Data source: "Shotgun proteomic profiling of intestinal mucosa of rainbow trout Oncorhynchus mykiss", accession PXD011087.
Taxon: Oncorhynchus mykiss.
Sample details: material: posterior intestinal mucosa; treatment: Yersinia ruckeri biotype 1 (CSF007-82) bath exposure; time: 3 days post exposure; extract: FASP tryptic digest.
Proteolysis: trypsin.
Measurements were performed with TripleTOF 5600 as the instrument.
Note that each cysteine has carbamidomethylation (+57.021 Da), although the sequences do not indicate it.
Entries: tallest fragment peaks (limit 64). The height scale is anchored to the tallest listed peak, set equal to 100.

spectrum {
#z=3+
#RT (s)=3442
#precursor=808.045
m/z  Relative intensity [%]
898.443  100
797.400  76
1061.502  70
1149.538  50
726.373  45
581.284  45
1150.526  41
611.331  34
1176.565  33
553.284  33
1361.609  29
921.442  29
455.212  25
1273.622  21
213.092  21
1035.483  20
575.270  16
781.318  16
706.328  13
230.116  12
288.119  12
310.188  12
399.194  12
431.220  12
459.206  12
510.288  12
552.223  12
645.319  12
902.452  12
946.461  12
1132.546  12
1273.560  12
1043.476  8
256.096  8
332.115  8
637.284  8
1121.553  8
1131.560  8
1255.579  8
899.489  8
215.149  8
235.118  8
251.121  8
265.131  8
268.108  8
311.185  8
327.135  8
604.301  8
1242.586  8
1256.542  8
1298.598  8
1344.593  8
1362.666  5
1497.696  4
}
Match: GTWVHPEIDNPDYTADTSIYK
Confidence: confident, 99%
Other contenders: nothing close
Formula: C109H156N26O37
Matched intensity: 65%
Cleavages seen: 11 of 20
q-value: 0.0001
Precursor neutral mass: 2421.113 Da
Fragment annotation: 235.118 -> int HP | 288.119 -> int TAD | 455.212 -> int PEID | 510.288 -> y(4) | 553.284 -> a(5) | 575.270 -> b(10)++ | 581.284 -> b(5) | 611.331 -> y(5) | 726.373 -> y(6) | 797.400 -> y(7) | 898.443 -> y(8) | 902.452 -> b(8)-H2O | 921.442 -> y(16)++ | 1035.483 -> b(9) | 1061.502 -> y(9) | 1132.546 -> y(19)++ | 1149.538 -> b(10) | 1176.565 -> y(10) | 1255.579 -> y(11)-H2O | 1344.593 -> b(12)-NH3 | 1361.609 -> b(12)